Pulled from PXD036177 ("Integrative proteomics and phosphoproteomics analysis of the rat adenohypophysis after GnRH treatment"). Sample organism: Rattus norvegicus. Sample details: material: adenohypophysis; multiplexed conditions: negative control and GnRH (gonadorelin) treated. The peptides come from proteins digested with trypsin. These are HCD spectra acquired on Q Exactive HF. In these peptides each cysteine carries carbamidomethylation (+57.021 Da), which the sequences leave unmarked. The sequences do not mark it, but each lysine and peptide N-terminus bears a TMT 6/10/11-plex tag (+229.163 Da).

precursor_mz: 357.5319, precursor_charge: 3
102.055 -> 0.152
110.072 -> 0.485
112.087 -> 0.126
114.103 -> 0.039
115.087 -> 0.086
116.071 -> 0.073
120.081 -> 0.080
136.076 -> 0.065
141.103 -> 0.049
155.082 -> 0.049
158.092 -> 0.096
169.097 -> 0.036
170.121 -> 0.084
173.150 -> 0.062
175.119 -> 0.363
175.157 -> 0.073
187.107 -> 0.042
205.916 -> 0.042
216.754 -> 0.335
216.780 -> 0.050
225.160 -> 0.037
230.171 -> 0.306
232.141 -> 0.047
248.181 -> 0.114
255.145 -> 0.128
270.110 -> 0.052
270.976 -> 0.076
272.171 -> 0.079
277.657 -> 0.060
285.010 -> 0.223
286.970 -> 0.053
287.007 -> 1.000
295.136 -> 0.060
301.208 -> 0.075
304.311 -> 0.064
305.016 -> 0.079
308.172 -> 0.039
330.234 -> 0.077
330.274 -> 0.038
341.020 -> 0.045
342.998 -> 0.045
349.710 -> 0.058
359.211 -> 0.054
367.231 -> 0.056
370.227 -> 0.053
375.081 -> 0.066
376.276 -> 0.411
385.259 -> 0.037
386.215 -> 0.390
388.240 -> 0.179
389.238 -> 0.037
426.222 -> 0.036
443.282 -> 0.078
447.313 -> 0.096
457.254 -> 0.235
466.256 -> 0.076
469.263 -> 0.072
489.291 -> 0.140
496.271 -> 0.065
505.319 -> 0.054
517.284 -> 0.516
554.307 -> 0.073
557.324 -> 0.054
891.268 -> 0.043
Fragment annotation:
y1+: 175.119
y2+: 272.171
y4+: 386.215
y5+: 457.254
y6+: 554.307
y6++: 277.657
b1+: 301.208
b2+: 388.240
b3+: 517.284
y1-NH3+: 158.092
y2-NH3+: 255.145
b2-H2O+: 370.227
a3+: 489.291
imm. E: 102.055
imm. R-NH3: 112.087
intact tag: 230.171
Putative peptide: ASEPAGGPR
Posterior probability: 99%
Modified residues: only the fixed ones; Formula: C42[13C]4H76N13[15N]O15; Error: +1.8 ppm; Backbone bonds with an ion: 7 of 8; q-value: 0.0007; Residues whose order the peaks leave open: none